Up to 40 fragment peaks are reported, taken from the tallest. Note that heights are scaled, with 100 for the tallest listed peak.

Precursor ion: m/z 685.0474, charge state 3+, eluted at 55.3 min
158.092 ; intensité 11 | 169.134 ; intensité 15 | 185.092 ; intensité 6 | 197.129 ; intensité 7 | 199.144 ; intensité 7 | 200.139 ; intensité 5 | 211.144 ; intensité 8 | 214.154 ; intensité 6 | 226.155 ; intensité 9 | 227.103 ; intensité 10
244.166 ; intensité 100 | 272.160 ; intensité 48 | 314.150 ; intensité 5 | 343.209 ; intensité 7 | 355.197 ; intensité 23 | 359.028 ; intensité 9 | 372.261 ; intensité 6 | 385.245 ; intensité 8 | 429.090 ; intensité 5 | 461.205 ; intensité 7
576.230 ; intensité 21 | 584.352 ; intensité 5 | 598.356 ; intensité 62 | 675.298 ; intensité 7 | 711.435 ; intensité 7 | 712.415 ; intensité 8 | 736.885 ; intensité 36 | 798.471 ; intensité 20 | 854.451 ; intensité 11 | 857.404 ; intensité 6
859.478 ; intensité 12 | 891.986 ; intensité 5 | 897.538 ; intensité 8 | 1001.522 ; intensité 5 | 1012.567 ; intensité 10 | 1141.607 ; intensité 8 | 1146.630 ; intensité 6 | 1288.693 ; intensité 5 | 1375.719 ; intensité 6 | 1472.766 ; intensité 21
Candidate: (cam)-TLLPVPSFEDVSIPEKPK
Estimated confidence: likely
Measured neutral mass: 2052.120 Da
Annotated peaks:
| m/z | ion |
|---|---|
| 244.166 | y2 |
| 598.356 | y5 |
| 272.160 | b2 |
| 736.885 | y13++ |
| 355.197 | int(PEK) |
| 1472.766 | y13 |
| 576.230 | int(PSFED) |
| 798.471 | y7 |
| 169.134 | int(PV-CO) |
| 227.103 | int(PE) |
| 1012.567 | y9 |
| 226.155 | y2-H2O |
| 897.538 | y8 |
| 385.245 | b3 |
| 211.144 | int(LP) |
| 1141.607 | y10 |
| 461.205 | int(PSFE) |
| 197.129 | int(PV) |
| 675.298 | int(PSFEDV) |
| 711.435 | y6 |
| 185.092 | int(PS) |
| 1375.719 | y12 |
| 372.261 | y3 |

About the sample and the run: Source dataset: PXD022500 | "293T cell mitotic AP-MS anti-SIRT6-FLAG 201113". The origin of the sample is Homo sapiens. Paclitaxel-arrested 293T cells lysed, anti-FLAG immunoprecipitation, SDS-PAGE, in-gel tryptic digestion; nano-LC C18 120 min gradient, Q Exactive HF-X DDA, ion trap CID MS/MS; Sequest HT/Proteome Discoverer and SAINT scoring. Recorded for this sample: strain: HEK293T; material: cells; treatment: paclitaxel (mitotic arrest); time: mitosis; medium: DMEM with 10% fetal bovine serum; extract: anti-FLAG immunoprecipitation, in-gel digest. The digesting enzyme was trypsin. Fragmented using HCD.